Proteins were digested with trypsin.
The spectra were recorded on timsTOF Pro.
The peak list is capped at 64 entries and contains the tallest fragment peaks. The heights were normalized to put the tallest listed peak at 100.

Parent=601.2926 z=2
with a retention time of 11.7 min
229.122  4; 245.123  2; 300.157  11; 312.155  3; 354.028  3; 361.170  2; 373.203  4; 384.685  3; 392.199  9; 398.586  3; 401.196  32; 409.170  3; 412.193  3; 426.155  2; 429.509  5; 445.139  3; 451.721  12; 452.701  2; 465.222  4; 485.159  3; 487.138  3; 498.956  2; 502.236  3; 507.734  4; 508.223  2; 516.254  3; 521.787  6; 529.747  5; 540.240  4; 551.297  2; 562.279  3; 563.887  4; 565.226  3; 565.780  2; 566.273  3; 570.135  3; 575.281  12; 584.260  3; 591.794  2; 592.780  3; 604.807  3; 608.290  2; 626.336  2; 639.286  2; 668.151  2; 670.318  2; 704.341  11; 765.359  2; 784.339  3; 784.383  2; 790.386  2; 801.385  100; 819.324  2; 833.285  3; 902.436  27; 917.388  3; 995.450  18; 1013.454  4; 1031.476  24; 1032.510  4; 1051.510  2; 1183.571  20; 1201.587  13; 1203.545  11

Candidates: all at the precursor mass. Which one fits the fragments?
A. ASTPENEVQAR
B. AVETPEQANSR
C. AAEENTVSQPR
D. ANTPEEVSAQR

B, i.e. AVETPEQANSR.

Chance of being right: 99%
Annotated peaks:
| m/z | ion |
|---|---|
| 245.123 | y2-NH3 |
| 300.157 | b3 |
| 401.196 | b4 |
| 451.721 | y8^2+ |
| 507.734 | y9-NH3^2+ |
| 540.240 | int PEQAN |
| 565.780 | y10^2+ |
| 575.281 | y5 |
| 592.780 | precursor-NH3^2+ |
| 704.341 | y6 |
| 801.385 | y7 |
| 902.436 | y8 |
| 1013.454 | y9-H2O |
| 1031.476 | y9 |
| 1201.587 | precursor |